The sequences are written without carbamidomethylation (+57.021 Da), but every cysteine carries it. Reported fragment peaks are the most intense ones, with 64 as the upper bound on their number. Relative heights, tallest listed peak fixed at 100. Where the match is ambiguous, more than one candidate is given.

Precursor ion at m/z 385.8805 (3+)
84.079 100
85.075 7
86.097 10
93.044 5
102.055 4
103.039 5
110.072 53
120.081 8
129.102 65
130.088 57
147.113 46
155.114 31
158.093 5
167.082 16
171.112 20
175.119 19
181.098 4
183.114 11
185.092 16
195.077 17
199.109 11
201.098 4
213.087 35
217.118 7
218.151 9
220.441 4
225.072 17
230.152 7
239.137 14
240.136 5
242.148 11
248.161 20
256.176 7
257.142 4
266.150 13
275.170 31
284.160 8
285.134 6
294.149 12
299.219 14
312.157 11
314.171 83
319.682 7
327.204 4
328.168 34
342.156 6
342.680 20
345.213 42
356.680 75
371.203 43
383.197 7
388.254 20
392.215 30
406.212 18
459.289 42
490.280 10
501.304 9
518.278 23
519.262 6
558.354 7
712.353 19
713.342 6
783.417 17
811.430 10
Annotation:
mz,ion
110.07,imm. H
120.08,b2-NH3++
129.10,y1-H2O
130.09,y1-NH3
147.11,y1
230.15,y2-H2O
242.15,y5-H2O++
248.16,y2
256.18,b2
319.68,y6++
327.20,y3-H2O
328.17,b5++
342.16,FHG internal
345.21,y3
356.68,b6++
371.20,b3
406.21,b7++
490.28,a4
501.30,y5
518.28,b4
712.35,b6
811.43,b7
Sequence: VRDFHGVPTK
Probability correct: 99%
Not ruled out: none
Modifications: none | Chemical formula: C52H82N16O14 | Monoisotopic mass: 1154.6196 Da | Bond coverage: 8 of 9 | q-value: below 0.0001 | Source protein: Large ribosomal subunit protein uL5 (rplE, Q97SV1) | Location: 112-121

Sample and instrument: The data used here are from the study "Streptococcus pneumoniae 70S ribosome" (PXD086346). Source species: Streptococcus pneumoniae TIGR4. Digestion protease: trypsin. The mass spectrometer used for acquisition was Q Exactive HF.